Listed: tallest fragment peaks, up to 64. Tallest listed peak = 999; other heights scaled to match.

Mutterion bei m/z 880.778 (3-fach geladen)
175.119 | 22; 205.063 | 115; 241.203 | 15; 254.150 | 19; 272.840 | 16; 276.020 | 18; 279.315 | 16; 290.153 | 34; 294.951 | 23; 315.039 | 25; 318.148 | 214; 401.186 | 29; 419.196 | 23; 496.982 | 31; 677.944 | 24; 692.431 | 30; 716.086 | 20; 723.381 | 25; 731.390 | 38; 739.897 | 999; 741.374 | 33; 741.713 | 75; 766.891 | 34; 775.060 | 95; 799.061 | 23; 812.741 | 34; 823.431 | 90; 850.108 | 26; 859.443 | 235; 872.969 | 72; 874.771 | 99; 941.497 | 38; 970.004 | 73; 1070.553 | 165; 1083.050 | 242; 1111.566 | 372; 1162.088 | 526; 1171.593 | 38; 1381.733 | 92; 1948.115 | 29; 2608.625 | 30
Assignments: 175.119 (y1); 205.063 (b2); 254.150 (b3-CH4SO); 290.153 (a3); 318.148 (b3); 401.186 (b4-H2O); 419.196 (b4); 723.381 (y12^2); 766.891 (y13^2); 775.060 (y21^3); 823.431 (y14^2); 859.443 (parent-CH4SO^3); 872.969 (y15^2); 874.771 (parent-H2O^3); 941.497 (y16^2); 970.004 (y17^2); 1083.050 (y19^2); 1111.566 (y20^2); 1162.088 (y21^2)
Call: M(ox)GITGPEGHVLSRPEELEAEAVFR
Probability correct: 0.90
Lower-ranked matches: none in contention
Theoretical neutral mass: 2639.3014 Da
Share of listed intensity explained: 57%
Bonds covered: 11 of 23
Organism: Homo sapiens
Order taken from the database: M1-G2, P6-E7, R13-F23

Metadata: The sample comes from Homo sapiens. Note that fragmentation was by HCD.